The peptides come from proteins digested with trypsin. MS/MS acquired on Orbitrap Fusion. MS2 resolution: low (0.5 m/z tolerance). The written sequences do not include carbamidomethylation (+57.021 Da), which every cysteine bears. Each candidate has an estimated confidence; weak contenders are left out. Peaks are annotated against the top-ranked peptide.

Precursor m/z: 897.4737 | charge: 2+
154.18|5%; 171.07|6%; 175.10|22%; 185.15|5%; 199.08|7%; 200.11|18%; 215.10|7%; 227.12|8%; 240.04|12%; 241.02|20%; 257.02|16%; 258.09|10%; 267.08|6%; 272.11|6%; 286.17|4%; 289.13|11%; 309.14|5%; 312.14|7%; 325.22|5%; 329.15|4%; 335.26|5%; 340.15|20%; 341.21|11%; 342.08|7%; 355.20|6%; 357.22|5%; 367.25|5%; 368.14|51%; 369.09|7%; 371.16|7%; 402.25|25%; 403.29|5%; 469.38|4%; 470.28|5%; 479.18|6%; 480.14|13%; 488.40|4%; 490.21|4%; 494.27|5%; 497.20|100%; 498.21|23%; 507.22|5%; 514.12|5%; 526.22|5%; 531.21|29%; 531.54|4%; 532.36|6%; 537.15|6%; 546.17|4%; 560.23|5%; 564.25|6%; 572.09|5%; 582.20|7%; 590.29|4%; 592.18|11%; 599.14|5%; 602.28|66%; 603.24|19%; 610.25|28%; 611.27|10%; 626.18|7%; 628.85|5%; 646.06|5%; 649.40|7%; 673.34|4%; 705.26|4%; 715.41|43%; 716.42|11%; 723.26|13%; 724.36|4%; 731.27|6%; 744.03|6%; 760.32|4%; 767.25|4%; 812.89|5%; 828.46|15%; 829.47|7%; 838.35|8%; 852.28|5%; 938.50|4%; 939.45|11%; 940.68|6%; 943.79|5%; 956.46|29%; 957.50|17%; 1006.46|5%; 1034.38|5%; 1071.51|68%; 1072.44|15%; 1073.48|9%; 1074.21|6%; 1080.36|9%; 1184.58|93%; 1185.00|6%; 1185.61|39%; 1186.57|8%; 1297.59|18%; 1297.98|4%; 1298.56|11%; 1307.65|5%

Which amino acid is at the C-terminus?
It is arginine (R).

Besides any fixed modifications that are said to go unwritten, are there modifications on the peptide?
Yes. Reportable: cyclisation to pyroglutamate on the N-terminus.

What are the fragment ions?
| m/z | ion |
|---|---|
| 175.10 | y1 |
| 240.04 | b3 |
| 272.11 | y2-NH3 |
| 289.13 | y2 |
| 340.15 | a4 |
| 368.14 | b4 |
| 369.09 | b4 isotope |
| 402.25 | y3 |
| 403.29 | y3 isotope |
| 479.18 | b5-H2O |
| 480.14 | b5-NH3 |
| 497.20 | b5 |
| 498.21 | b5 isotope |
| 531.21 | y4 |
| 582.20 | a6 |
| 592.18 | b6-H2O |
| 602.28 | y5 |
| 603.24 | y5 isotope |
| 610.25 | b6 |
| 611.27 | b6 isotope |
| 649.40 | y11²⁺ |
| 705.26 | b7-H2O |
| 715.41 | y6 |
| 716.42 | y6 isotope |
| 723.26 | b7 |
| 724.36 | b7 isotope |
| 828.46 | y7 |
| 829.47 | y7 isotope |
| 838.35 | b8 |
| 939.45 | y8-NH3 |
| 956.46 | y8 |
| 957.50 | y8 isotope |
| 1071.51 | y9 |
| 1072.44 | y9 isotope |
| 1184.58 | y10 |
| 1297.59 | y11 |

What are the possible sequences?
(-17.03)-QGAQEILDQILAEINR
Match confidence: secure, 99%

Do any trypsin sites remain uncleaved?
Zero.

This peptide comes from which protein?
Porphobilinogen deaminase (hemC, Q10VY0), residues 304 to 319.

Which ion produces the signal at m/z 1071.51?
m/z 1071.51 is y9: the last 9 residues (DQILAEINR), charge 1+.

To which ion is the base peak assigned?
m/z 497.20 is due to b5, that is, the first 5 residues (QGAQE), charge 1+.